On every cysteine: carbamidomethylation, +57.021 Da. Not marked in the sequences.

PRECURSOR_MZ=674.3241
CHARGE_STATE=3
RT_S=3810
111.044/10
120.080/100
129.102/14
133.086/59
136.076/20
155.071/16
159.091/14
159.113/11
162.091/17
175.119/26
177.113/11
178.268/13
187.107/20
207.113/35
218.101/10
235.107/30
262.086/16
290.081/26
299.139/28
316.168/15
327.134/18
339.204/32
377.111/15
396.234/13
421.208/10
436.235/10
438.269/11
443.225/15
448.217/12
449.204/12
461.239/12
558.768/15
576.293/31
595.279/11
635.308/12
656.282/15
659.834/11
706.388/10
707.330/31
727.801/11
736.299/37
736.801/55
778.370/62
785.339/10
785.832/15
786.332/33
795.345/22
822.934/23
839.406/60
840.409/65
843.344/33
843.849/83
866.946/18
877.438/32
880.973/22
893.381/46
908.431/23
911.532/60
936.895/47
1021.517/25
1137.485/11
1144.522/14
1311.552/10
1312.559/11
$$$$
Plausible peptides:
1. CESPLSDKNLVAMGCLAR 90%
PTMs: only the fixed ones; Molecular formula: C82H141N25O28S3; Precursor error: -1.7 ppm; Matched intensity: 17%; Cleavages seen: 7 of 17; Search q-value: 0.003; Residues whose order the peaks leave open: C1-E2, P4-L10, G14-A17
Assignments: y1 at 175.119 | a2 at 262.086 | b2 at 290.081 | b3 at 377.111 | y5 at 576.293 | y6 at 707.330 | y7 at 778.370 | y15++ at 822.934 | y8 at 877.438 | b10 at 1144.522

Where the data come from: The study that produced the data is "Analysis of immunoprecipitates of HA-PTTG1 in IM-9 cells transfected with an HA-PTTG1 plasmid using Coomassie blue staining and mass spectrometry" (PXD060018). Taxonomy: Homo sapiens. Anti-HA immunoprecipitation from IM-9 cells transfected with HA-PTTG1; SDS-PAGE, Coomassie-stained bands excised, alkylated, trypsin-digested; nano-LC-MS/MS on LTQ Orbitrap with 1100 HPLC. Conditions of this sample: strain: IM-9; material: cells; genotype: overexpression of HA-PTTG1; treatment: anti-HA immunoprecipitation (bait HA-PTTG1); extract: anti-HA agarose immunoprecipitate, SDS-PAGE gel bands. The peptides come from proteins digested with trypsin. MS/MS on LTQ Orbitrap, fragmentation by HCD.